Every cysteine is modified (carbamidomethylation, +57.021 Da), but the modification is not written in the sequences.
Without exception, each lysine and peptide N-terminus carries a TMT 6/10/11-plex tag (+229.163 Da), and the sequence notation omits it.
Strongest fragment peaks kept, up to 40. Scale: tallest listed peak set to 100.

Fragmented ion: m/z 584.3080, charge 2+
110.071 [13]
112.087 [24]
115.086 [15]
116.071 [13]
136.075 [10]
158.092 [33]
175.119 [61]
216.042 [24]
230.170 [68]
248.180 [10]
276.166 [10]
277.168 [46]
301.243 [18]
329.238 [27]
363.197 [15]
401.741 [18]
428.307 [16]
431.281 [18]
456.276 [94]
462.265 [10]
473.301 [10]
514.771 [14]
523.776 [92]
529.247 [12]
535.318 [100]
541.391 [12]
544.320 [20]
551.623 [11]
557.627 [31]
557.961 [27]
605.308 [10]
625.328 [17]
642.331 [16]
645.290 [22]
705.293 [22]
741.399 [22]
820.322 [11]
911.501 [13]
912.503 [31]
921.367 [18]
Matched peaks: 175.119 y1+, 329.238 b1+, 428.307 b2+, 541.391 b3+, 158.092 y1-NH3+, 529.247 y7-H3PO4+, 642.331 y8-H3PO4+, 741.399 y9-H3PO4+, 301.243 a1+, 535.318 precursor-H3PO4++, 112.087 R-NH3 immonium, 230.170 tag ion
Candidate sequences:
#1 VVIGGGS[Phospho]GGR | good
Formula: C43[13C]4H84N14[15N]O17P
Cleavages seen: 4 of 9
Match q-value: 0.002
Source protein: CBS domain-containing protein (CHLRE_11g467541v5, A0A2K3D779)
Protein positions: 179-188
Measured neutral mass: 1166.601 Da

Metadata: Species: Chlamydomonas reinhardtii. Conditions of this sample: method: TMT 6-plex, Q Exactive Plus. Enzymatic digestion was performed using trypsin. Peptide fragmentation: HCD.